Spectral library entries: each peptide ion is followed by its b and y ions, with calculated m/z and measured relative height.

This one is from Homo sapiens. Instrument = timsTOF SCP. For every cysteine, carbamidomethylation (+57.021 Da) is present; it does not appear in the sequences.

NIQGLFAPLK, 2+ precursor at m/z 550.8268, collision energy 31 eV
228.134;46 b2 | 260.197;30 y2 |
356.193;28 b3 | 357.250;58 y3 |
413.214;37 b4 | 428.287;40 y4 |
526.298;8 b5 | 575.355;38 y5 |
673.367;22 b6 | 688.439;39 y6 |
744.404;29 b7 | 745.461;100 y7 |
873.519;49 y8

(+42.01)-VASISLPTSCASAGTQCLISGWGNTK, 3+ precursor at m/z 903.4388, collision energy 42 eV
300.155;100 b3 | 413.239;53 b4 |
419.225;59 y4 | 500.271;57 b5 |
662.326;82 y6 | 749.358;68 y7 |
862.442;74 y8 | 1048.480;92 y20^2+

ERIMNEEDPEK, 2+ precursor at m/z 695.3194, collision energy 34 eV
276.155;25 y2 | 286.151;37 b2 |
373.208;100 y3 | 488.235;31 y4 |
644.318;25 b5 | 773.361;43 b6 |
860.363;11 y7 | 902.404;28 b7 |
1017.431;18 b8 | 1243.526;36 b10

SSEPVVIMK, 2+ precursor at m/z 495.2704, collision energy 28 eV
391.237;53 y3 | 401.167;24 b4 |
490.306;29 y4 | 500.235;23 b5 |
589.374;41 y5 | 686.427;100 y6 |
712.388;11 b7 | 815.470;29 y7 |
902.502;8 y8

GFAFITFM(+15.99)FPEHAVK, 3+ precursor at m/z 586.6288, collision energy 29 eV
276.134;76 b3 | 423.203;91 b4 |
583.320;50 y5 | 668.342;61 y11^2+ |
680.373;63 y6 | 741.876;49 y12^2+ |
777.395;100 y13^2+ | 827.441;59 y7 |
974.476;51 y8 | 1121.545;40 y9 |
1222.593;51 y10 | 1335.677;14 y11

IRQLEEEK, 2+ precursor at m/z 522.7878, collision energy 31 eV
276.155;29 y2 | 398.251;67 b3 |
405.198;18 y3 | 511.335;25 b4 |
534.241;44 y4 | 640.378;100 b5 |
769.420;65 b6 | 775.383;34 y6 |
898.463;30 b7

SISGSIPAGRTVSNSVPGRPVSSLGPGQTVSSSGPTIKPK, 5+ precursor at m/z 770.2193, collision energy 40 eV
372.261;60 y3 | 432.209;100 b5 |
545.293;83 b6 | 683.445;61 y6 |
740.466;83 y7 | 827.499;50 y8 |
914.494;50 y19^2+ | 914.531;45 y9 |
1001.563;76 y10 | 1054.066;69 b22^2+ |
1167.642;57 y24^2+ | 1201.679;72 y12

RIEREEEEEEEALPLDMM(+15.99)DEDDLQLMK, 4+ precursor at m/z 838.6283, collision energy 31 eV
278.153;31 y2 | 391.237;36 y3 |
519.296;58 y4 | 553.755;40 y9^2+ |
627.273;74 y10^2+ | 632.380;22 y5 |
665.299;30 b10^2+ | 692.793;37 y11^2+ |
747.407;26 y6 | 765.339;31 b12^2+ |
821.881;100 b13^2+ | 855.375;52 y14^2+ |
862.434;39 y7 | 926.950;52 b15^2+ |
984.463;86 b16^2+ | 991.477;25 y8 |
1049.984;51 b17^2+ | 1106.503;30 y9 |
1253.539;29 y10

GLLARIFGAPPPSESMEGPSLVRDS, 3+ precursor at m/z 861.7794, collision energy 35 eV
450.277;67 b9^2+ | 476.246;39 y4 |
498.803;14 b10^2+ | 511.335;63 b5 |
547.329;75 b11^2+ | 624.419;63 b6 |
676.362;57 y6 | 771.488;69 b7 |
773.415;96 y7 | 812.929;88 b16^2+ |
830.437;36 y8 | 842.896;100 y16^2+ |
878.415;67 y17^2+ | 899.546;47 b9 |
905.961;51 b18^2+ | 959.479;56 y9 |
996.599;30 b10 | 1104.080;65 b22^2+

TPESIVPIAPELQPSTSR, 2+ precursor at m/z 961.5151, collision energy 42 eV
328.150;29 b3 | 415.182;61 b4 |
450.231;16 y4 | 528.266;44 b5 |
547.283;54 y5 | 627.335;100 b6 |
675.342;33 y6 | 724.388;52 b7 |
837.472;35 b8 | 908.509;15 b9 |
1014.521;40 y9 | 1085.559;42 y10 |
1295.695;22 y12 | 1394.764;38 y13 |
1507.848;23 y14

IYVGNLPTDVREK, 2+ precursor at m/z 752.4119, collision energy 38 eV
277.155;54 b2 | 376.223;76 b3 |
432.257;58 y3 | 433.245;58 b4 |
531.325;100 y4 | 547.287;86 b5 |
660.372;74 b6 | 747.400;46 y6 |
844.452;84 y7 | 957.536;40 y8 |
973.499;58 b9 | 1071.579;40 y9 |
1128.601;49 y10 | 1228.668;47 b11